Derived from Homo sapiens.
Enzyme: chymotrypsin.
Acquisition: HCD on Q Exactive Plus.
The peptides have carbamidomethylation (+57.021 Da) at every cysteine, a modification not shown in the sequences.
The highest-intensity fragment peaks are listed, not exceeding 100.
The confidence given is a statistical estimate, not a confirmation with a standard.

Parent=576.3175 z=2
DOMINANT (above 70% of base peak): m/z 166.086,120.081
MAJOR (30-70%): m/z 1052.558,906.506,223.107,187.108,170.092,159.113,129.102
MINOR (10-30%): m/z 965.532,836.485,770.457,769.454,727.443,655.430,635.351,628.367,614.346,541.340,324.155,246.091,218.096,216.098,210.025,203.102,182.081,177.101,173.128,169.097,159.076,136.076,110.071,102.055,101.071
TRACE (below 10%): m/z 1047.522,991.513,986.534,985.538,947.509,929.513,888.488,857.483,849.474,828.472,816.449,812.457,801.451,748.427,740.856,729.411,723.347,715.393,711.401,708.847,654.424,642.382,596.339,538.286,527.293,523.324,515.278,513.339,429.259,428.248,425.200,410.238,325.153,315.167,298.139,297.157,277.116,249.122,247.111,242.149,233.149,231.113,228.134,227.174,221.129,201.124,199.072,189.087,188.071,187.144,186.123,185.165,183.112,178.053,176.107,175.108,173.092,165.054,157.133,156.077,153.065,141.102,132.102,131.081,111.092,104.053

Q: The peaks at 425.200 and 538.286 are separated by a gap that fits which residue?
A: The spacing of 113.086 matches leucine or isoleucine (L/I), whose residue mass is 113.084.

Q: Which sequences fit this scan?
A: VSEGKILTTGF
Probability: 99%

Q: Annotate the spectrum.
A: immonium E = 102.055, immonium F = 120.081, a2 = 159.113, y1 = 166.086, b2-H2O = 169.097, b2 = 187.108, y2 = 223.107, int(EGK-H2O) = 297.157, b3-H2O = 298.139, int(EGK) = 315.167, y3 = 324.155, y8-NH3 2+ = 410.238, y4 = 425.200, int(EGKI) = 428.248, y5 = 538.286, b6-H2O = 596.339, b6 = 614.346, b7 = 727.443, b8 = 828.472, y8 = 836.485, b9 = 929.513, y9-H2O = 947.509, y9 = 965.532, b10 = 986.534, y10 = 1052.558

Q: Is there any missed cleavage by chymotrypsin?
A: 1; cleavage was missed after L7.